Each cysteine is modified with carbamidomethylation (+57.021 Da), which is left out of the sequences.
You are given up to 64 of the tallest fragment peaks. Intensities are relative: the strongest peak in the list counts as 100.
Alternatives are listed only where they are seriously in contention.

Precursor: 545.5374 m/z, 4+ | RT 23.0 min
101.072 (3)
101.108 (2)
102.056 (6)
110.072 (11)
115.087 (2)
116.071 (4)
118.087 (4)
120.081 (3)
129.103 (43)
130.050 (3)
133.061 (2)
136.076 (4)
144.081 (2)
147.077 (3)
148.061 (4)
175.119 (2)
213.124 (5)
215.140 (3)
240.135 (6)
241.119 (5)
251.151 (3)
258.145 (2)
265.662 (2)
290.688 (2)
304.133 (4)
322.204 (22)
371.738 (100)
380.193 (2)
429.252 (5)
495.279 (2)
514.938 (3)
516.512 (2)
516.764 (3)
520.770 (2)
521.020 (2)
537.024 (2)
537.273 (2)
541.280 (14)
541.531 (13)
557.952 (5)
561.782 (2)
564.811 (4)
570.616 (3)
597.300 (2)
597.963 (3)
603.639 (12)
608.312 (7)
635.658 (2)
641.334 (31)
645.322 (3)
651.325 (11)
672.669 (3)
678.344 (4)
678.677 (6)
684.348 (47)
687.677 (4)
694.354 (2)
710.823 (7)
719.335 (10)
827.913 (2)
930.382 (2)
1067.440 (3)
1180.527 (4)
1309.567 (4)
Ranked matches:
1. KELHEREEAAEDARRQLV	firm
Calculated mass: 2178.1141 Da | Share of listed intensity explained: 62% | Bonds covered: 11 of 17 | Precursor neutral mass: 2178.120 Da
Fragment assignments:
101.07: Q immonium
101.11: a1
102.06: E immonium
110.07: H immonium
118.09: y1
240.14: b2-H2O
241.12: b2-NH3
251.15: internal LH
258.15: b2
371.74: y6²⁺
380.19: internal ELH
429.25: y7²⁺
514.94: y13³⁺
541.28: prec-NH3⁴⁺
541.53: prec-NH3⁴⁺ M+1
557.95: y14³⁺
561.78: b9²⁺
564.81: y10²⁺
597.30: b10²⁺
603.64: y15³⁺
641.33: y16³⁺
684.35: y17³⁺
710.82: b12-NH3²⁺
719.34: b12²⁺
827.91: y14-NH3²⁺

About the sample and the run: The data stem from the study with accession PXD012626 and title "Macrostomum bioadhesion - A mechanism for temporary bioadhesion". Source organism: Macrostomum lignano. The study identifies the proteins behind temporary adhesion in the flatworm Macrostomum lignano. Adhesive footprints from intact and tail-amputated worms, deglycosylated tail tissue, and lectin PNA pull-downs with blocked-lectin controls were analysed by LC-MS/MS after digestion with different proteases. Sample details: strain: DV1; material: tail tissue; extract: deglycosylated. Proteolysis was carried out with Lys-N. These are HCD spectra acquired on Q Exactive.